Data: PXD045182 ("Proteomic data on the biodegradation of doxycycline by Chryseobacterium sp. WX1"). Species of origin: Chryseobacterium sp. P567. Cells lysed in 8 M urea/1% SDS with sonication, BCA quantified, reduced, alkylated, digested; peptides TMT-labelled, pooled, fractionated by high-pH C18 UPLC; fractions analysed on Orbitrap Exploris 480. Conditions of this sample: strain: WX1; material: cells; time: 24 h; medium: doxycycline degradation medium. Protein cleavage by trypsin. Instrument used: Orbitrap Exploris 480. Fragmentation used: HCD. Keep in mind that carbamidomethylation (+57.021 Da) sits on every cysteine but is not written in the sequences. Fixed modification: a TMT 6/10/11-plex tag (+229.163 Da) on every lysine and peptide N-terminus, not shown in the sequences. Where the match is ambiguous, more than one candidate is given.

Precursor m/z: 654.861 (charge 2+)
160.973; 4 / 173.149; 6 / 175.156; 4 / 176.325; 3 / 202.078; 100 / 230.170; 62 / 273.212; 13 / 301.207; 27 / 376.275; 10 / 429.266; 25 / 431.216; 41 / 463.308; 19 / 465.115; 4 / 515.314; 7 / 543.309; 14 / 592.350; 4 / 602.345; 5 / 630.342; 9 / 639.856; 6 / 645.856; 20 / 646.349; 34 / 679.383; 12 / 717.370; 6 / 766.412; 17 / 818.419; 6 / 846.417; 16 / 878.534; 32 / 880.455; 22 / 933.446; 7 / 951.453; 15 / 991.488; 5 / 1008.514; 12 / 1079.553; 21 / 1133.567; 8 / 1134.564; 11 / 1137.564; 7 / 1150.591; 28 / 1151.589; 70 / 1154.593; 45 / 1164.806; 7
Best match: AQNSSESK (almost certain, 99%)
Theoretical neutral mass: 1307.7087 Da | Cleavages seen: 7 of 7 | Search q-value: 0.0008 | Protein match: Arc family DNA binding domain-containing protein (EU348_22110, A0A411DTL9) | Precursor neutral mass: 1307.707 Da
Peak annotations:
y1: 376.275
y2: 463.308
y3: 592.350
y4: 679.383
y5: 766.412
y6: 880.455
y7: 1008.514
b1: 301.207
b2: 429.266
b3: 543.309
b4: 630.342
b5: 717.370
b6: 846.417
b7: 933.446
y7-NH3: 991.488
a1: 273.212
a3: 515.314
a4: 602.345
a6: 818.419
parent-H2O(2+): 645.856
parent-NH3(2+): 646.349
intact tag: 230.170